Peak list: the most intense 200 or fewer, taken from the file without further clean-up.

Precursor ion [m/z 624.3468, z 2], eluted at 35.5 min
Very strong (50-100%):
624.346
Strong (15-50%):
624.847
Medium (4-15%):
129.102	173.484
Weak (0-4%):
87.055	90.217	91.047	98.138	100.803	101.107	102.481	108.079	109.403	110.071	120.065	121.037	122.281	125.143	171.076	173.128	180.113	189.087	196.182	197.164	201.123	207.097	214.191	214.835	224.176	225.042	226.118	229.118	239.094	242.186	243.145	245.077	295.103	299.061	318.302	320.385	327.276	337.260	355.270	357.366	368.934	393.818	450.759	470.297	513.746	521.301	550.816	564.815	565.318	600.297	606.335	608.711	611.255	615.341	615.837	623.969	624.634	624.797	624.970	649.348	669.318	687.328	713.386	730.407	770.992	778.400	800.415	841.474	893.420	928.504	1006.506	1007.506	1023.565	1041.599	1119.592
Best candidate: KLLDENKSLST [0.99]
Mods: none
Calculated mass: 1246.6769 Da
Mass error: +1.7 ppm
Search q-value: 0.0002
Protein match: Mitogen-activated protein kinase kinase kinase 7 (MAP3K7, O43318)
Residues: 573-583
Precursor neutral mass: 1246.679 Da
Order not shown by the fragments: none
Assigned peaks:
mz,ion
120.07,y1
207.10,y2
649.35,y6
778.40,y7
893.42,y8
1006.51,y9
1119.59,y10
242.19,b2
355.27,b3
470.30,b4
713.39,b6
841.47,b7
928.50,b8
1041.60,b9
521.30,b9^2
564.82,b10^2
189.09,y2-18
224.18,b2-18
337.26,b3-18
101.11,a1
214.19,a2
327.28,a3
615.34,parent-18^2
624.35,parent^2
87.06,immonium N
565.32,b10^2 M+1
615.84,parent-18^2 M+1
624.85,parent^2 M+1
1007.51,y9 M+1

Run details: The sample was taken from Homo sapiens. The sample: run type: fraction series; strain: SK-N-MC expressing HLA-A*02:01; material: cells; health: Ewing sarcoma; treatment: interferon gamma; dose: 100 IU/mL; time: 24 h; extract: HLA class I peptides (bb7.2 immunoprecipitation); fraction: 3. Enzyme field: none; sample not digested. The measurements used Orbitrap Fusion as the mass spectrometer and HCD for fragmentation.